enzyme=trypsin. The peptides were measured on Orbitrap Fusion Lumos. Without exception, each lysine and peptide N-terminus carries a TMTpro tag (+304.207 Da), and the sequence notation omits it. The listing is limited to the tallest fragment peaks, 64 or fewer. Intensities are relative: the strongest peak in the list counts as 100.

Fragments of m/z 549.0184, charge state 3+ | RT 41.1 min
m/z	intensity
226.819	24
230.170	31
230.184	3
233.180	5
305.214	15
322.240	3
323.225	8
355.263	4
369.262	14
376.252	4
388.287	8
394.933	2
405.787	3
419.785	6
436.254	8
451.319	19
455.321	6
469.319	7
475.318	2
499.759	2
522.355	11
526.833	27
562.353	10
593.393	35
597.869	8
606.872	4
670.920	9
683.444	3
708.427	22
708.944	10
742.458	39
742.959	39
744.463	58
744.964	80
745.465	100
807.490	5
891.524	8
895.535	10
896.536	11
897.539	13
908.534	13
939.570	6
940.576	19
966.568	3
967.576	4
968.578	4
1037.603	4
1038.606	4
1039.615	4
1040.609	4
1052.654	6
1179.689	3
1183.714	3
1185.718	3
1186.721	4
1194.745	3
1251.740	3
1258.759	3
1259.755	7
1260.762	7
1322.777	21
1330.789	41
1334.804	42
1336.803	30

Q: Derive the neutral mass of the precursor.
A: 1644.033 Da, calculated as (m/z − 1.00728) × 3.

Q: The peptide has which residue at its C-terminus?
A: The residue is lysine (K).

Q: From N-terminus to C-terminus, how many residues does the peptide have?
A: It has 7 residues.

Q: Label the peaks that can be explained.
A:
mz,ion
451.319,y1+ +K
522.355,y2+ +A
593.393,y3+ +A
708.427,y4+ +D
807.490,y5+ +V
908.534,y6+ +T
369.262,b1++ +K
419.785,b2++ +T
469.319,b3++ +V
1052.654,b4+ +D
526.833,b4++
562.353,b5++ +A
1194.745,b6+ +A
597.869,b6++
305.214,tag ion

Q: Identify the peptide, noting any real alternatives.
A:
1. KTVDAAK (secure)